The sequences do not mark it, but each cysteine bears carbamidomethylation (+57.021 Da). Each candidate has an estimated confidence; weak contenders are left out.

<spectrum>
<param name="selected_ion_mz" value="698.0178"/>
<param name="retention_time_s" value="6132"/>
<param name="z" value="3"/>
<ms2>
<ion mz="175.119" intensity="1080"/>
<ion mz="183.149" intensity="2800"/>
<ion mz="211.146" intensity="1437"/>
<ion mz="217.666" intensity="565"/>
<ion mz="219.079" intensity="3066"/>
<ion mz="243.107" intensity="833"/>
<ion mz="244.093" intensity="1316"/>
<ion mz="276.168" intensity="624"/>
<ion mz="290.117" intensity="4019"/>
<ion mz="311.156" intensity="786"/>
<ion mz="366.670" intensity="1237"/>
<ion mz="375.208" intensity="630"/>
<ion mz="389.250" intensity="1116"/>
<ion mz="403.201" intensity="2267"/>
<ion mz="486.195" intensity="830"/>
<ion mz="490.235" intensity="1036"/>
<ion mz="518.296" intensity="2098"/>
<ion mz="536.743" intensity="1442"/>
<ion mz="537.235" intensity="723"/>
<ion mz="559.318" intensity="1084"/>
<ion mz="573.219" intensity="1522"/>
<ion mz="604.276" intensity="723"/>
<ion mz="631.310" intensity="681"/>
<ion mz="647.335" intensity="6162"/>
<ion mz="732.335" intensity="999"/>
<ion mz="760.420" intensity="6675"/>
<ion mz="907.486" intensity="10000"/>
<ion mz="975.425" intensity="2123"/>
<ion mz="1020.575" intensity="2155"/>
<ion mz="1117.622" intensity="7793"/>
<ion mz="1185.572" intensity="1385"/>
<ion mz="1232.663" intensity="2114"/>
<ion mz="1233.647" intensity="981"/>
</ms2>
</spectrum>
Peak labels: y1 +R (175.119); y2 +T (276.168); y3 +I (389.250); y4 +E (518.296); y5 +E (647.335); y6 +L (760.420); y7 +F (907.486); y8 +L (1020.575); y9 +P (1117.622); y9++ (559.318); y10 +D (1232.663); b2 +AM(+15.99) (219.079); b3 +A (290.117); b4 +L (403.201); b5 +S (490.235); b6 +N (604.276); b7 +Q (732.335); b9 +QD (975.425); b11 +PL (1185.572); a4 (375.208); int PL-CO (183.149); int PL (211.146); int NQ (243.107); int QD (244.093); int NQQD (486.195)
Best candidate: AM(+15.99)ALSNQQDPLFLEEITR (confidence 99%)
PTMs: oxidation on M2
Formula: C90H146N24O31S
Calculated monoisotopic mass: 2091.0307 Da
Error: +0.4 ppm
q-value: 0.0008
From protein: Vitellogenin domain-containing protein (RvY_01091-1, A0A1D1UL60)
Position in protein: 445-462
Protein's organism: Ramazzottius varieornatus
Measured neutral mass: 2091.032 Da
Order taken from the database: A1-M2

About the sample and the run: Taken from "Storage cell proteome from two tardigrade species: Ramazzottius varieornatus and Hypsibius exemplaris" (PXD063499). The study's record names Ramazzottius varieornatus and Hypsibius exemplaris. Two tardigrade species with different desiccation tolerance were compared by proteomics of their isolated storage cells, aiming to identify protein differences that could explain the tolerance disparity. Storage cells were isolated from starved adult animals of each species. Sample conditions: material: storage cells; treatment: starved 48 h. Protease used: trypsin. Fragmentation: HCD; instrument: Orbitrap Exploris 480.